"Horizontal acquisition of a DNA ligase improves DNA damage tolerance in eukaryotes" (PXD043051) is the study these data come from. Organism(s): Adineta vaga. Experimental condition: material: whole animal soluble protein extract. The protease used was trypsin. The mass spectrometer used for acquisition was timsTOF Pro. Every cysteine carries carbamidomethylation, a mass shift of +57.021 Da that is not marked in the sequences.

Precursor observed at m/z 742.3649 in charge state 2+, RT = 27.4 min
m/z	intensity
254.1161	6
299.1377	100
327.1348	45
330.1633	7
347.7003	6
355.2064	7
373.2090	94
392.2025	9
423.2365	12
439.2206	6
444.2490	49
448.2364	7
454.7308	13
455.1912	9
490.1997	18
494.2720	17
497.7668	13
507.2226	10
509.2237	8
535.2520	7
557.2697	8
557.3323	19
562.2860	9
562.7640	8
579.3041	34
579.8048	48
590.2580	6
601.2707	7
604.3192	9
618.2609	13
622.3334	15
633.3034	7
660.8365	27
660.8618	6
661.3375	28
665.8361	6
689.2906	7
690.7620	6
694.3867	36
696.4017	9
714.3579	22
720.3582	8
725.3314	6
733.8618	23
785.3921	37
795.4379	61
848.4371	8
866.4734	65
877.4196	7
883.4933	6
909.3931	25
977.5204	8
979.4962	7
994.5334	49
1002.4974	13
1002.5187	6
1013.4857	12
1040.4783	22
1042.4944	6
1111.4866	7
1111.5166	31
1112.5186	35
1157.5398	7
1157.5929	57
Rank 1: YYYQATHLAPEK
Estimated probability: 99%
Formula: C70H98N16O20; Monoisotopic mass: 1482.7143 Da; Error: +0.6 ppm; Explained intensity: 74%; Cleavages seen: 9 of 11
Marked peaks:
254.1161	6	?
299.1377	100	a2
327.1348	45	b2
330.1633	7	?
347.7003	6	y6++
355.2064	7	?
373.2090	94	y3
392.2025	9	?
423.2365	12	ATHL internal
439.2206	6	?
444.2490	49	y4
448.2364	7	?
454.7308	13	?
455.1912	9	b7-H2O++
490.1997	18	b3
494.2720	17	?
497.7668	13	y9++
507.2226	10	?
509.2237	8	?
535.2520	7	?
557.2697	8	?
557.3323	19	y5
562.2860	9	?
562.7640	8	?
579.3041	34	y10++
579.8048	48	y10++ isotope
590.2580	6	a4
601.2707	7	?
604.3192	9	?
618.2609	13	b4
622.3334	15	?
633.3034	7	?
660.8365	27	y11++
660.8618	6	?
661.3375	28	y11++ isotope
665.8361	6	?
689.2906	7	b5
690.7620	6	?
694.3867	36	y6
696.4017	9	?
714.3579	22	?
720.3582	8	?
725.3314	6	?
733.8618	23	precursor-NH3++
785.3921	37	?
795.4379	61	y7
848.4371	8	?
866.4734	65	y8
877.4196	7	?
883.4933	6	?
909.3931	25	b7-H2O
977.5204	8	y9-NH3
979.4962	7	?
994.5334	49	y9
1002.4974	13	?
1002.5187	6	?
1013.4857	12	?
1040.4783	22	b8
1042.4944	6	?
1111.4866	7	?
1111.5166	31	b9
1112.5186	35	b9 isotope
1157.5398	7	?
1157.5929	57	y10